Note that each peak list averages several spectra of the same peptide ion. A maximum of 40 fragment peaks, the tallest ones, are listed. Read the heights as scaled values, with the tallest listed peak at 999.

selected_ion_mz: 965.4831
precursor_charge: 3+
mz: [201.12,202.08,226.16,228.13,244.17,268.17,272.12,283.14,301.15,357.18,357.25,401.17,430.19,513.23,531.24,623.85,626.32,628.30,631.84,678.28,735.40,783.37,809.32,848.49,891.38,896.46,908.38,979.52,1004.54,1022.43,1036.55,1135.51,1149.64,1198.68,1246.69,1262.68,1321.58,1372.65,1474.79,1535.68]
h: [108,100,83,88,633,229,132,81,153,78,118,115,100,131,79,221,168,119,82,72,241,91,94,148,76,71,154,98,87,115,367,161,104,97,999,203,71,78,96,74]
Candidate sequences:
#1 NSVETM[Oxidation]MVNLEGVDIPLGMISQYLPK: 0.80
#2 NSVETMM[Oxidation]VNLEGVDIPLGMISQYLPK: 0.15
The site of the modification is ambiguous.
Organism: Escherichia coli
Assignments (top candidate): 244.17 -> y2 | 357.25 -> y3 | 735.40 -> y6 | 848.49 -> y7 | 1036.55 -> y9 | 1149.64 -> y10 | 1246.69 -> y11 | 623.85 -> y11++ | 1474.79 -> y13 | 202.08 -> b2 | 301.15 -> b3 | 430.19 -> b4 | 531.24 -> b5 | 678.28 -> b6 | 809.32 -> b7 | 908.38 -> b8 | 1022.43 -> b9 | 1135.51 -> b10 | 1321.58 -> b12 | 1535.68 -> b14 | 226.16 -> y2-H2O | 283.14 -> b3-H2O | 513.23 -> b5-H2O | 201.12 -> int(IS) | 228.13 -> int(NL) | 268.17 -> int(PLG) | 272.12 -> int(GVD) | 357.18 -> int(NLE) | 401.17 -> int(EGVD)

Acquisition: The sample analysed here came from Escherichia coli. Fragmentation method: HCD.